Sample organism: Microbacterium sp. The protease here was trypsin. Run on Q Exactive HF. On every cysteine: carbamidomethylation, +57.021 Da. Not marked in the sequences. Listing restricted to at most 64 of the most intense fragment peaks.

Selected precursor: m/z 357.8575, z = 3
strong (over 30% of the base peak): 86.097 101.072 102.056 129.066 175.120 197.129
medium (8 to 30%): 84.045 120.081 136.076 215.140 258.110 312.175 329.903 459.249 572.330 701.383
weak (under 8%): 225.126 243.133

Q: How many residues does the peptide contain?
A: Residue count: 9.

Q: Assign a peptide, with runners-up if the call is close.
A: ELGAELFHR
Conf.: 0.99

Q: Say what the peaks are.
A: y(1) 175.120; y(2) 312.175; y(3) 459.249; y(4) 572.330; y(5) 701.383; b(2) 243.133; b(2)-H2O 225.126; a(1) 102.056; a(2) 215.140; internal GA-CO 101.072; internal GA 129.066; internal GAE 258.110; E-H2O immonium 84.045; L/I immonium 86.097; F immonium 120.081